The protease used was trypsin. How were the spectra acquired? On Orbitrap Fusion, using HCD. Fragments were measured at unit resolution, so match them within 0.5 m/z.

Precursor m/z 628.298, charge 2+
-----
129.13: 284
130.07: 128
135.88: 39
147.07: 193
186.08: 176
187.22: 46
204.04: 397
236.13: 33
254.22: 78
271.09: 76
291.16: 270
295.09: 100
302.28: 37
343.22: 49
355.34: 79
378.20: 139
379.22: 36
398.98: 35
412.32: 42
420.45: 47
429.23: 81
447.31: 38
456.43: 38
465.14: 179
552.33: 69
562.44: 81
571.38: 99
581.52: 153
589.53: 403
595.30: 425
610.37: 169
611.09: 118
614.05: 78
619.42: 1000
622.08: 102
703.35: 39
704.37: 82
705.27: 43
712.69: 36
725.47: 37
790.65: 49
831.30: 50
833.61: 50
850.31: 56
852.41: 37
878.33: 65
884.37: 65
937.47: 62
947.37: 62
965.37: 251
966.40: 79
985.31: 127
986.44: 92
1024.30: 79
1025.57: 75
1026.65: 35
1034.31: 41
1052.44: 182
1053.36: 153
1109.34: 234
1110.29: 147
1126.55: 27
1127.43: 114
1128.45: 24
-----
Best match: NRTGSTSSSSSGK, probability 99%
Mods: none; Cleavages seen: 10 of 12; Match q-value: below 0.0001; Residues whose order the peaks leave open: S5-S7
Fragment matches:
147.07,y1
204.04,y2
291.16,y3
378.20,y4
465.14,y5
552.33,y6
884.37,y10
985.31,y11
571.38,y12^2
271.09,b2
429.23,b4
704.37,b7
878.33,b9
965.37,b10
1052.44,b11
1109.34,b12
129.13,y1-H2O
186.08,y2-H2O
562.44,y12-H2O^2
254.22,b2-NH3
947.37,b10-H2O
1034.31,b11-H2O
850.31,a9
937.47,a10
619.42,parent-H2O^2
379.22,y4 13C
705.27,b7 13C
966.40,b10 13C
986.44,y11 13C
1053.36,b11 13C
1110.29,b12 13C